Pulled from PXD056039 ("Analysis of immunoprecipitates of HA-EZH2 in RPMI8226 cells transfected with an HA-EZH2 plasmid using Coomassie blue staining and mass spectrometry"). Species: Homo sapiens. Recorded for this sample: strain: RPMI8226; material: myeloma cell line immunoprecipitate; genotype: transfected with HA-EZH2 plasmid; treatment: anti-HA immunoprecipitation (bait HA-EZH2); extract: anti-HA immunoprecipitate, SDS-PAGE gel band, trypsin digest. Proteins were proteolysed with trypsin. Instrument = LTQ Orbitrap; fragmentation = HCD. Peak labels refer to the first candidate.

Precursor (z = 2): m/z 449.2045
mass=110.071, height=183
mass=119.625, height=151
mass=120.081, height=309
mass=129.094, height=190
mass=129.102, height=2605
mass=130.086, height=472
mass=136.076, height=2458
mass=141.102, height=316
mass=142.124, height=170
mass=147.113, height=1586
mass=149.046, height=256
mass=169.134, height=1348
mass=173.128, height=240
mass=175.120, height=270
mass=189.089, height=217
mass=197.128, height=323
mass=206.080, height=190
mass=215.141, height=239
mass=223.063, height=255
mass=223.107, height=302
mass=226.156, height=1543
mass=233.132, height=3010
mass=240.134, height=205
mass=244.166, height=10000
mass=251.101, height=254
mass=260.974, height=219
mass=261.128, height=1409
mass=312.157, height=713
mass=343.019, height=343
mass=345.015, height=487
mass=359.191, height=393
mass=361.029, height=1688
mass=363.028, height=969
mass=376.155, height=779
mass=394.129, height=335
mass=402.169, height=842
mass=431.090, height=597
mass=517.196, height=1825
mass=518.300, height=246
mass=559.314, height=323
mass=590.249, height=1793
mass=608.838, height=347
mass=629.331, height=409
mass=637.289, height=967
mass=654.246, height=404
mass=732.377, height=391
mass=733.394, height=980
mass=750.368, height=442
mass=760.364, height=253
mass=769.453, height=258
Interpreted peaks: y(1) = 147.113, y(2) = 244.166, y(3) = 359.191, y(5) = 637.289, y(6) = 750.368, b(2) = 261.128, b(3) = 376.155, b(5) = 654.246, y(1)-H2O = 129.102, y(1)-NH3 = 130.086, y(2)-H2O = 226.156, b(2)-CH4SO = 197.128, b(3)-CH4SO = 312.157, b(5)-CH4SO = 590.249, a(2) = 233.132, int(DYD) = 394.129, immonium Y = 136.076
Peptide: M[+15.9949]LDYDPK, 0.99
Molecular formula: C39H60N8O14S; Bond coverage: 6 of 6; Source protein: Dual specificity tyrosine-phosphorylation-regulated kinase 1A (DYRK1A, Q13627); Order not fixed by the main ion series: none